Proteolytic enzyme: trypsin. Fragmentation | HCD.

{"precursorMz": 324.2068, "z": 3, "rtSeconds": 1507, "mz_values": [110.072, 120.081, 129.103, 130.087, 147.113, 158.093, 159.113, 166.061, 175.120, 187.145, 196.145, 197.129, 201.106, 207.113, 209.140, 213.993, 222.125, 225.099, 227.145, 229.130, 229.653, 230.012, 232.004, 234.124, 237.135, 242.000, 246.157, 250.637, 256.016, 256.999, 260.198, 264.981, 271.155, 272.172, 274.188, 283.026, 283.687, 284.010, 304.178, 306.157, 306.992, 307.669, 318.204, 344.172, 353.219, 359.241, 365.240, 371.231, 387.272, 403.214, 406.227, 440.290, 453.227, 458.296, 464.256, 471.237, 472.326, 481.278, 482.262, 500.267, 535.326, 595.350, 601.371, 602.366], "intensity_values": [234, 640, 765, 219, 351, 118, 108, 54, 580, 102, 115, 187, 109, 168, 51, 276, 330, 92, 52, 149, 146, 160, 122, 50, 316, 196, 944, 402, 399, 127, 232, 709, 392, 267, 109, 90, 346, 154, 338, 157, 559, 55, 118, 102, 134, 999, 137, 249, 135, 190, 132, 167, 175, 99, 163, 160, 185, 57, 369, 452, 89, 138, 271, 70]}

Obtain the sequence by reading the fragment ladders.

The precursor ion (m/z 324.2068, charge 3+) has a neutral mass of 969.599 Da.

y-ion series, C-terminus onward, starting at 19.018 (water plus a proton):
y1 175.120: +156.102 = R
y2 246.157: +71.037 = A
y3 359.241: +113.084 = L/I
y4 472.326: +113.085 = L/I
y5 601.371: +129.045 = E
End of the y ladder to MH+: 369.23 = unidentified residues

Combined: [369.23]ELLAR. These steps give only the mass of each gap. Leu and Ile weigh the same, so both are written L.

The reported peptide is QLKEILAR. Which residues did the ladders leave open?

369.23 Da is QLK, whose residues add up to 369.238.
The peptide's calculated mass is 969.597 Da.

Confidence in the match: 0.99
Ions assigned: 175.120 = y1; 246.157 = y2; 359.241 = y3; 472.326 = y4; 601.371 = y5; 365.240 = y6^2; 158.093 = y1-NH3; 229.130 = y2-NH3; 353.219 = b3-NH3; 481.278 = b4-H2O; 482.262 = b4-NH3; 595.350 = b5-NH3; 318.204 = parent-H2O^3; 371.231 = int(LKE)